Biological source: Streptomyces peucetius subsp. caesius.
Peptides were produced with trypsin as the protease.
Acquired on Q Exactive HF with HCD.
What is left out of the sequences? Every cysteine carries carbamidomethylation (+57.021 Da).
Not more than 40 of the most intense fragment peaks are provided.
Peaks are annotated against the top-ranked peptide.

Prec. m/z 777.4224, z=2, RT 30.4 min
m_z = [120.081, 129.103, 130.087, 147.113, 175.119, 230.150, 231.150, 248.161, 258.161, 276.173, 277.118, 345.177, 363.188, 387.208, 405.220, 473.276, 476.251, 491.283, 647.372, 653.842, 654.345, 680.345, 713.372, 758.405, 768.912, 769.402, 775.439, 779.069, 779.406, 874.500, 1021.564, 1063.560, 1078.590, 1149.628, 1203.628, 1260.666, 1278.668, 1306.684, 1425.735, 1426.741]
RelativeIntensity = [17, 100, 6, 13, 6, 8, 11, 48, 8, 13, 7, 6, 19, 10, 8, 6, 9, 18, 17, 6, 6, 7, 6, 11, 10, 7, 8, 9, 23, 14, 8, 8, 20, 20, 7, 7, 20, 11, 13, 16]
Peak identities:
| m/z | ion |
|---|---|
| 120.081 | immonium F |
| 129.103 | y1-H2O |
| 130.087 | y1-NH3 |
| 147.113 | y1 |
| 230.150 | y2-H2O |
| 248.161 | y2 |
| 258.161 | b2-H2O |
| 276.173 | b2 |
| 277.118 | int(FE) |
| 345.177 | y3-H2O |
| 363.188 | y3 |
| 387.208 | b3-H2O |
| 473.276 | y4-H2O |
| 476.251 | b4 |
| 491.283 | y4 |
| 647.372 | y6 |
| 653.842 | b12^2+ |
| 654.345 | b12^2+ isotope |
| 680.345 | b6 |
| 713.372 | y13^2+ |
| 758.405 | y7-NH3 |
| 768.912 | precursor-NH3^2+ |
| 775.439 | y7 |
| 779.406 | b7 |
| 874.500 | y8 |
| 1021.564 | y9 |
| 1063.560 | b10 |
| 1078.590 | y10 |
| 1149.628 | y11 |
| 1260.666 | y12-H2O |
| 1278.668 | y12 |
| 1306.684 | b12 |
| 1425.735 | y13 |
| 1426.741 | y13 isotope |
Shortlist:
1) KFEAGFVQGVKDTK: 99%
Modifications: none | Matched intensity: 92% | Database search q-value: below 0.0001 | Protein: BMP family ABC transporter substrate-binding protein (OGH68_22815, A0ABY6IAH3) | Residues: 180-193 | Neutral mass: 1552.830 Da | Residues the ladder does not order: G9-V10